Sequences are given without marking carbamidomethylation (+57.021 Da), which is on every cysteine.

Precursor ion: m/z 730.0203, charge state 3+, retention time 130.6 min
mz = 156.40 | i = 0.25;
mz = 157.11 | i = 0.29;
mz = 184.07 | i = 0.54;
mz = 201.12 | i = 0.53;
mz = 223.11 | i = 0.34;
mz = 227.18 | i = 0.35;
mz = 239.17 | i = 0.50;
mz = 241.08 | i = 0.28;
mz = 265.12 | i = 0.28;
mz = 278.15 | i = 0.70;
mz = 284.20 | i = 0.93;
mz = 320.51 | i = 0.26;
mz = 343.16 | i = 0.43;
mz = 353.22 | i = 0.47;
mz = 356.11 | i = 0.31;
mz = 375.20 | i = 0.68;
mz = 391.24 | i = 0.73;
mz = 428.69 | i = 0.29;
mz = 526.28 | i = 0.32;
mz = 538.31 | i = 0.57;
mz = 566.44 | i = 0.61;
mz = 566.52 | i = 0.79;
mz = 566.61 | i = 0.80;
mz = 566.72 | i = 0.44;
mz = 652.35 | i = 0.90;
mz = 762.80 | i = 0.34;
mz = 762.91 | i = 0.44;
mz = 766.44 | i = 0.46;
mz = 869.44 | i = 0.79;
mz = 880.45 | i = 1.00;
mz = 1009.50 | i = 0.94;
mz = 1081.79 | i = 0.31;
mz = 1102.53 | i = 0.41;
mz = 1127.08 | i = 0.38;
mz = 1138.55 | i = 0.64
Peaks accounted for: y(2) (278.15); b(3) (284.20); internal DIN (343.16); internal INF (375.20); y(3) (391.24); y(4) (538.31); y(5) (652.35); b(10)-H2O (869.44); y(7) (880.45); y(8) (1009.50); y(9) (1138.55)
Proposed peptide: IGLLSSGDGSYEEDINFLMK
Est. probability: 90%
Error: -0.7 ppm
Matched intensity: 45%
Stretches of unproven order: I1-L3, L4-Y11, D14-I15, M19-K20

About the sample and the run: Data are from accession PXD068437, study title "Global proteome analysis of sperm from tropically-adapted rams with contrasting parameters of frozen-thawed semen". Species: Ovis aries. For digestion, trypsin was used. MS instrument: Q Exactive Plus.